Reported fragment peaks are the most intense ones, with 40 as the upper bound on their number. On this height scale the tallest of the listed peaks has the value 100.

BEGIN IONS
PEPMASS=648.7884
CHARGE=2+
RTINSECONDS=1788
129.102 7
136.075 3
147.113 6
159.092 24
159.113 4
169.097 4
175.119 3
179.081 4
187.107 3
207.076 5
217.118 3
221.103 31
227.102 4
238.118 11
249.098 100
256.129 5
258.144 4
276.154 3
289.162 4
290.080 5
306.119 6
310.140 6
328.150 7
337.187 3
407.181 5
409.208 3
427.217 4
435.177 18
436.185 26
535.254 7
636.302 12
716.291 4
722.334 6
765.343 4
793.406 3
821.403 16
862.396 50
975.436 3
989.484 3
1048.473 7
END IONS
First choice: (pyro)-QHWPETVC(cam)EK (firm)
Modifications: cyclisation to pyroglutamate on the N-terminus and carbamidomethylation on C8; Calculated mass: 1295.5605 Da; Error: +1.4 ppm; Backbone bonds with an ion: 8 of 9; Species: Homo sapiens; Order taken from the database: Q1-H2
Peak annotations:
- y1, 147.113
- y2, 276.154
- y3, 436.185
- y4, 535.254
- y5, 636.302
- y6, 765.343
- y7, 862.396
- y8, 1048.473
- b2, 249.098
- b3, 435.177
- y1-H2O, 129.102
- y2-H2O, 258.144
- y5-NH3^2, 310.140
- a2, 221.103
- a3, 407.181
- PE internal, 227.102
- C(cam)E internal, 290.080
- PET internal, 328.150
- PETV internal, 427.217
- PETVC(cam)E internal, 716.291
- Imm-W, 159.092

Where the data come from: Organism: Homo sapiens. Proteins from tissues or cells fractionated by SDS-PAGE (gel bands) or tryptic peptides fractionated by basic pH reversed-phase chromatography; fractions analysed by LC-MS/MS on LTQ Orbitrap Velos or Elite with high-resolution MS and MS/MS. Sample conditions: clinical group: histologically normal; time: adult; material: monocytes; extract: basic reversed-phase peptide fractionation; method: basic reversed-phase fractionation, LTQ Orbitrap Elite; fraction: 24. Fragmentation = HCD.